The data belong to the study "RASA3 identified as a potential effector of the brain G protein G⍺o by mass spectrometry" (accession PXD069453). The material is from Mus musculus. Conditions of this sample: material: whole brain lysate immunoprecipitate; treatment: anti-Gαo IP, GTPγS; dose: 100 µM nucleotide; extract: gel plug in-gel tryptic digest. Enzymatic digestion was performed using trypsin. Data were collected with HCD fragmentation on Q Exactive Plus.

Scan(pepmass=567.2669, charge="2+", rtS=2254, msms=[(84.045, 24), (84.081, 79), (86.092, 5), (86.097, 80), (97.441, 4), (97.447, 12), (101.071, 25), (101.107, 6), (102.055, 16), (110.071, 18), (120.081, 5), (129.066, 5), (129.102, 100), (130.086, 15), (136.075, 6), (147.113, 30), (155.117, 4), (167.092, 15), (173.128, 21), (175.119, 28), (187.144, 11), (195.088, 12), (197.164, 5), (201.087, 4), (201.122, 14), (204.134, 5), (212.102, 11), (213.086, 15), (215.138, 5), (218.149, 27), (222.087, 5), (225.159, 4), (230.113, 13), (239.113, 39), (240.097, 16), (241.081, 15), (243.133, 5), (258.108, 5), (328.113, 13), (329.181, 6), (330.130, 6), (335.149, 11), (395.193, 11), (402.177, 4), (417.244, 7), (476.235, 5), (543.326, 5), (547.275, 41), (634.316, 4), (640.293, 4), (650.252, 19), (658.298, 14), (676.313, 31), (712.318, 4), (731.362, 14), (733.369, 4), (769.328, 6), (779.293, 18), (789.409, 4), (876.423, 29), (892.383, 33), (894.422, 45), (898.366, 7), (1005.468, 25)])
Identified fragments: 147.113 = y1 +K | 218.149 = y2 +A | 476.235 = y4 +EE | 547.275 = y5 +A | 676.313 = y6 +E | 789.409 = y7 +L | 876.423 = y8 +S | 1005.468 = y9 +Q[Deamidated] | 258.108 = b2 +QQ[Deamidated] | 658.298 = b6 | 129.102 = y1-H2O | 130.086 = y1-NH3 | 201.122 = y2-NH3 | 329.181 = y3-H2O | 240.097 = b2-H2O | 241.081 = b2-NH3 | 328.113 = b3-NH3 | 640.293 = b6-H2O | 769.328 = b7-H2O | 898.366 = b8-H2O | 101.071 = a1 | 230.113 = a2 | 330.130 = int. EAE | 84.045 = Imm-E-H2O | 84.081 = Imm-K-NH3 | 86.097 = Imm-L/I | 101.107 = Imm-K | 102.055 = Imm-E
Rank 1: QQ[Deamidated]SLEAEEAK - high, 99%
Calculated monoisotopic mass: 1132.5248 Da
Precursor mass error: -4.9 ppm
Share of listed intensity explained: 61%
Bond coverage: 8 of 9
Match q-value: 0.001
From protein: Drebrin (Dbn1, Q9QXS6)
Observed mass: 1132.519 Da